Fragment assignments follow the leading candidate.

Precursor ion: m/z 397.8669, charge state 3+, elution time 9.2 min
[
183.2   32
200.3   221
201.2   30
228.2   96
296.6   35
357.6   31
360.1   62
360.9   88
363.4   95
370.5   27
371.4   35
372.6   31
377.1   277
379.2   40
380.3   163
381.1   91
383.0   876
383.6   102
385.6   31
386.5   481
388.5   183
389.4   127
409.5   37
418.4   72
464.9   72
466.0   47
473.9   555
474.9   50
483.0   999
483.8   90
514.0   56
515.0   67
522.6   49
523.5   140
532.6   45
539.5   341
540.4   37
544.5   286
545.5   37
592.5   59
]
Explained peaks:
mz,ion
360.9,y6^2
418.4,y7^2 +D
483.0,y8^2 +E
539.5,y9^2 +L
228.2,b2 +NL
523.5,b9^2
473.9,y8-18^2
200.3,a2
First choice: NLEDKSDKDK (confidence 99%)
Chemical formula: C48H82N14O21
Monoisotopic mass: 1190.5779 Da
Error: +0.8 ppm
Explained intensity: 41%
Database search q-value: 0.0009
Stretches of unproven order: K5-D9

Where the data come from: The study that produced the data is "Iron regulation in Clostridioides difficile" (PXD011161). This one is from Clostridioides difficile 050-P50-2011. The proteins had been digested by trypsin. Setup: LTQ Orbitrap Elite, CID. MS2 resolution: low (0.5 m/z tolerance).